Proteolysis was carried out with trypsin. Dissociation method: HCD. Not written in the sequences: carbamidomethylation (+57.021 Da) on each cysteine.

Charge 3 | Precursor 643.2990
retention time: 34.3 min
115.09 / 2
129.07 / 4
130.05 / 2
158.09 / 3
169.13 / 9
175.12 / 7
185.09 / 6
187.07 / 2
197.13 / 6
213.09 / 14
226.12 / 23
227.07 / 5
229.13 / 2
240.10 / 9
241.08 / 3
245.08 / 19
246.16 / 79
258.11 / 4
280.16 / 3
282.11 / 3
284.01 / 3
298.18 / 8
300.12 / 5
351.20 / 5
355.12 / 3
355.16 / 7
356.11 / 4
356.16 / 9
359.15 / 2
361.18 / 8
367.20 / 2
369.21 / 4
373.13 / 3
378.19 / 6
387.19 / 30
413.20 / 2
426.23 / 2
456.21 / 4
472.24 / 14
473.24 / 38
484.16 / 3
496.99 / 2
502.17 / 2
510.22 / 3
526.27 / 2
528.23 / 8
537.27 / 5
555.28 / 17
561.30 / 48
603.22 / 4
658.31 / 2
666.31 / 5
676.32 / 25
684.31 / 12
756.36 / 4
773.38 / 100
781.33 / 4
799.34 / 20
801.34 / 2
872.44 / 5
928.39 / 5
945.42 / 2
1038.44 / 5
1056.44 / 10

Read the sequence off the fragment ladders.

The 3+ precursor at m/z 643.2990 corresponds to a neutral mass of 1926.875 Da.

Reading the y ions from the C-terminus, with water plus a proton (19.018) as the start:
y1 175.12: +156.10 = R
y2 246.16: +71.04 = A
y3 361.18: +115.02 = D
y5 561.30: +200.12 = a gap, perhaps L/I + S, or T + V
y6 676.32: +115.02 = D
y7 773.38: +97.06 = P
y8 872.44: +99.06 = V
Remainder from the last y ion to MH+: 1055.44 = an unresolved gap

b fragments, read from the N-terminus, starting with one proton (1.007):
b2 197.13: +196.12 = a gap, perhaps P + V
b3 298.18: +101.05 = T
b4 369.21: +71.03 = A
b5 426.23: +57.02 = G
b6 555.28: +129.05 = E
b7 684.31: +129.03 = E
b8 799.34: +115.03 = D
b9 928.39: +129.05 = E
b10 1056.44: +128.05 = Q

That gives <196.12>TAGEEDEQVPD<200.12>DAR; these steps do not settle the rest.

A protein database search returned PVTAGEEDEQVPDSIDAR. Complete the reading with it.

196.12: PV, 196.121 by calculation
200.12: SI, 200.116 by calculation
Peptide mass: 1926.881 Da (calculated).

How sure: very high, 99%
Assignments:
y1: 175.12
y2: 246.16
y3: 361.18
y5: 561.30
y6: 676.32
y7: 773.38
y7++: 387.19
y8: 872.44
b2: 197.13
b3: 298.18
b4: 369.21
b5: 426.23
b6: 555.28
b7: 684.31
b8: 799.34
b9: 928.39
b10: 1056.44
y1-NH3: 158.09
y2-NH3: 229.13
y6-H2O: 658.31
y7-NH3: 756.36
y7-H2O++: 378.19
b3-H2O: 280.16
b4-H2O: 351.20
b6-H2O: 537.27
b7-H2O: 666.31
b8-H2O: 781.33
b10-H2O: 1038.44
a2: 169.13
internal AG: 129.07
internal PD-CO: 185.09
internal GE: 187.07
internal PD: 213.09
internal ED-H2O: 227.07
internal EQ-H2O: 240.10
internal ED: 245.08
internal EQ: 258.11
internal PDS-H2O: 282.11
internal PDS: 300.12
internal DEQ-H2O: 355.12
internal TAGE: 359.15
internal DEQ: 373.13
internal PDSI: 413.20
internal EDEQ: 502.17
internal PDSID: 528.23